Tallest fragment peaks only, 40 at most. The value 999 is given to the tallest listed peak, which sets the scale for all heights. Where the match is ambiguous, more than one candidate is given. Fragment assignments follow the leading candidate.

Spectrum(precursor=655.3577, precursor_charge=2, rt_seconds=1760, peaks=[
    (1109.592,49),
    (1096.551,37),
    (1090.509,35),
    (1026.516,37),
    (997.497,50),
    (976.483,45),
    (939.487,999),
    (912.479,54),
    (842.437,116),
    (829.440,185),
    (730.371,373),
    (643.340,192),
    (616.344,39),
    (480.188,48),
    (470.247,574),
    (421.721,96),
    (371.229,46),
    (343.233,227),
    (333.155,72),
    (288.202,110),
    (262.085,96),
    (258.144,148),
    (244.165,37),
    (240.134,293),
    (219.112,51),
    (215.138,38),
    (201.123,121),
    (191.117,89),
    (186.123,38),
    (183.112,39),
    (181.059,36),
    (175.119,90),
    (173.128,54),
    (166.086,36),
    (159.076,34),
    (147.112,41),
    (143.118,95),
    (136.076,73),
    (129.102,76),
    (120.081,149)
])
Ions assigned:
| m/z | ion |
|---|---|
| 175.119 | y1 |
| 288.202 | y2 |
| 616.344 | y5 |
| 842.437 | y7 |
| 421.721 | y7^2+ |
| 939.487 | y8 |
| 470.247 | y8^2+ |
| 1109.592 | y10 |
| 201.123 | b2 |
| 258.144 | b3 |
| 371.229 | b4 |
| 183.112 | b2-H2O |
| 240.134 | b3-H2O |
| 173.128 | a2 |
| 343.233 | a4 |
| 159.076 | int(TG) |
Candidate: VTGIPPEAQEIR
Est. probability: 99%
Monoisotopic mass: 1308.7038 Da
Precursor error: -2.2 ppm
Intensity explained: 60%
Backbone bonds with an ion: 7 of 11
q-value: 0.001
Measured neutral mass: 1308.701 Da
Probably mixed in: AFNM[+15.9949]VSPEELR (2+), giving b2 219.112, b3 333.155, b4 480.188, y5 643.340, y6 730.371, y7 829.440

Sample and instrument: Digested with trypsin. Fragment ions were generated by HCD.